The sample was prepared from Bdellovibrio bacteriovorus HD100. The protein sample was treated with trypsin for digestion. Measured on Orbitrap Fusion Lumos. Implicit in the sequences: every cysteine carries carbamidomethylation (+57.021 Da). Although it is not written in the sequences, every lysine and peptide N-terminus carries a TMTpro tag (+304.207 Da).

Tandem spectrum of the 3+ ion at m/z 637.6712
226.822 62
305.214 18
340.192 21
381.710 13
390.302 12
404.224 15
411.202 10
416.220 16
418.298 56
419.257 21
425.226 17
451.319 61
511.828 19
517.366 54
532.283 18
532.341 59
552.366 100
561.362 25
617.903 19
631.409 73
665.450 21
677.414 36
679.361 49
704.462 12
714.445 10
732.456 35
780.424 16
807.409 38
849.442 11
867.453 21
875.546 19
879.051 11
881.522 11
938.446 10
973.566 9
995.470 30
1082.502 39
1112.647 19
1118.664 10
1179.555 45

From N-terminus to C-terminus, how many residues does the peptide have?
Length: 14 residues.

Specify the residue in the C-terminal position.
The residue is arginine (R).

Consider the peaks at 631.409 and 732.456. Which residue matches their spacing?
The separation is 101.047, consistent with threonine (T) at residue mass 101.048.

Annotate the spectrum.
y3 +TQR 404.224
y4 +Q 532.283
y6 +QF 807.409
y7 +M 938.446
y8 +G 995.470
y9 +S 1082.502
y10 +P 1179.555
b1 +L 418.298
b2 +V 517.366
b3 +N 631.409
b4 +T 732.456
b7 +PSG 973.566
b4-18 714.445
a1 390.302
a4 704.462
tag ion 305.214

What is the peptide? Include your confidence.
1. LVNTPSGMQFQTQR: 99%
Probably co-isolated: NLM[Oxidation]TSYDTLTK, 3+, precursor 637.68. Ions: y1 451.319, b2 532.341, y2 552.366, y3 665.450, b4 780.424, b5 867.453, y5 881.522